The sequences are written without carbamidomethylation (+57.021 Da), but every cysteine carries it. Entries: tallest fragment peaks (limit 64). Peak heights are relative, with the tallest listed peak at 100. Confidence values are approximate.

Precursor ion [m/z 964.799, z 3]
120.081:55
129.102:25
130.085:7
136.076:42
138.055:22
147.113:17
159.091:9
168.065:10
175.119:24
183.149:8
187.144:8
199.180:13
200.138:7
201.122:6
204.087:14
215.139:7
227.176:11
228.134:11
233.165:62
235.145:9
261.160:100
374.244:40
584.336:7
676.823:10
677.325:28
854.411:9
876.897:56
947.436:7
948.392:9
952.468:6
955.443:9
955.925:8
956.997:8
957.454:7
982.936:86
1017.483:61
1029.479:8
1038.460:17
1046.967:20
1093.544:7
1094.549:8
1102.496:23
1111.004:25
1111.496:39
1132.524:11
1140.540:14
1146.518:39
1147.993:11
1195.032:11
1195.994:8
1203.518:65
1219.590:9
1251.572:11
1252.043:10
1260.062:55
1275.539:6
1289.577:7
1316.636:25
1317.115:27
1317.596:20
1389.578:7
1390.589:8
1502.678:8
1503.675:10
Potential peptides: {"FLILNAQQPDGMFREDGYVFSSAMR": "90%"}
Molecular formula: C129H194N34O38S2
Cleavages seen: 9 of 24
Protein match: Complement C3 (LOC127354389, A0A8C4HN87)
Location: 1090-1114
Neutral mass: 2891.375 Da
Residues whose order the peaks leave open: F1-L2, L4-N5, P9-D10, G11-D16, G17-M24
Peak identities:
120.081:55 [imm(F)]
129.102:25 [unknown]
130.085:7 [unknown]
136.076:42 [imm(Y)]
138.055:22 [unknown]
147.113:17 [unknown]
159.091:9 [unknown]
168.065:10 [unknown]
175.119:24 [y1]
183.149:8 [unknown]
187.144:8 [unknown]
199.180:13 [int LI-CO]
200.138:7 [int LN-CO]
201.122:6 [unknown]
204.087:14 [unknown]
215.139:7 [unknown]
227.176:11 [int LI]
228.134:11 [int LN]
233.165:62 [a2]
235.145:9 [unknown]
261.160:100 [b2]
374.244:40 [b3]
584.336:7 [unknown]
676.823:10 [unknown]
677.325:28 [unknown]
854.411:9 [unknown]
876.897:56 [y15^2]
947.436:7 [unknown]
948.392:9 [unknown]
952.468:6 [unknown]
955.443:9 [unknown]
955.925:8 [unknown]
956.997:8 [unknown]
957.454:7 [unknown]
982.936:86 [y17^2]
1017.483:61 [y9]
1029.479:8 [unknown]
1038.460:17 [y18-NH3^2]
1046.967:20 [y18^2]
1093.544:7 [unknown]
1094.549:8 [unknown]
1102.496:23 [unknown]
1111.004:25 [y19^2]
1111.496:39 [unknown]
1132.524:11 [unknown]
1140.540:14 [unknown]
1146.518:39 [y20^2]
1147.993:11 [unknown]
1195.032:11 [y21-NH3^2]
1195.994:8 [unknown]
1203.518:65 [unknown]
1219.590:9 [unknown]
1251.572:11 [y22-NH3^2]
1252.043:10 [unknown]
1260.062:55 [unknown]
1275.539:6 [unknown]
1289.577:7 [unknown]
1316.636:25 [unknown]
1317.115:27 [unknown]
1317.596:20 [unknown]
1389.578:7 [unknown]
1390.589:8 [unknown]
1502.678:8 [unknown]
1503.675:10 [unknown]

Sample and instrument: Species: Dicentrarchus labrax. Sample conditions: material: blood serum. Proteins were subjected to digestion with trypsin. Mass spectrometer: Orbitrap Exploris 480.